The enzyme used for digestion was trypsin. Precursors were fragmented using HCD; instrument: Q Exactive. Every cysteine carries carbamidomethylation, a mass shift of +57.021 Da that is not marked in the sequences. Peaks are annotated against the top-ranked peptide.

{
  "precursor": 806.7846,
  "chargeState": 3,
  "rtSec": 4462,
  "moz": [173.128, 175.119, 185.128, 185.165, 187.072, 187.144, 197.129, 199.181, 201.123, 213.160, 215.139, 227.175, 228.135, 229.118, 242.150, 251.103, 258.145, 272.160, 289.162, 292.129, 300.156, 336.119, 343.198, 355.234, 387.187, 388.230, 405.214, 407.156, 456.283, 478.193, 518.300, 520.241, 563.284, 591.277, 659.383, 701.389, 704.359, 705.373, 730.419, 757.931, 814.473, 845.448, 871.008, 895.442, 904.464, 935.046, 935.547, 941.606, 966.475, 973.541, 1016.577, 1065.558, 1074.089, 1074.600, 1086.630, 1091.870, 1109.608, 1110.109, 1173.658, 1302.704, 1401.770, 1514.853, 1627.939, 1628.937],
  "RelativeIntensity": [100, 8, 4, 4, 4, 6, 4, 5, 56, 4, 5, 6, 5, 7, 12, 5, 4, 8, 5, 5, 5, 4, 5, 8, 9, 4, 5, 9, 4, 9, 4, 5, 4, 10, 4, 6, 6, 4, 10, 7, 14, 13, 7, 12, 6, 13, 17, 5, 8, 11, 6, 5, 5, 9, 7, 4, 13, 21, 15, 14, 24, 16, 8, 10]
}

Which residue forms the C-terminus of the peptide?
Residue: arginine (R).

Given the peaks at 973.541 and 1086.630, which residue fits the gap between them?
Observed difference: 113.089. Matching residue: leucine or isoleucine (L/I). Residue mass: 113.084.

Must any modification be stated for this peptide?
No reportable modification.

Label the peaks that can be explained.
y1 175.119
y2 289.162
y3 388.230
y6 659.383
y7 730.419
y8 845.448
y9 973.541
y10 1086.630
y11 1173.658
y12 1302.704
y13 1401.770
y13 2+ 701.389
y14 1514.853
y14 2+ 757.931
y15 1627.939
y15 2+ 814.473
y16 2+ 871.008
y18 2+ 935.046
y19 2+ 1016.577
y20 2+ 1074.089
y21 2+ 1109.608
b2 201.123
b3 272.160
b4 387.187
a2 173.128
int IA 185.128
int IV-CO 185.165
int AD 187.072
int II-CO 199.181
int IV 213.160
int II 227.175
int VE 229.118
int GAI 242.150
int YGA 292.129
int IAD 300.156
int DYG 336.119
int AATV 343.198
int GAII 355.234
int YGAI 405.214
int ADYG 407.156
y18 2+ iso1 935.547
y20 2+ iso1 1074.600
y21 2+ iso1 1110.109
y15 iso1 1628.937

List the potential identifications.
SIADYGAIIIVESLKDAATVVNR
How sure: near certain
Alternatives: n/a

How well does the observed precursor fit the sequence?
Theoretical m/z 806.7795; mass error +6.4 ppm.

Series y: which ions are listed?
y1, y2, y3, y6, y7, y8, y9, y10, y11, y12, y13, y14, y15, y16, y18, y19, y20 and y21.

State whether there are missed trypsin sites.
Missed cleavages: 1; C-terminal to K15.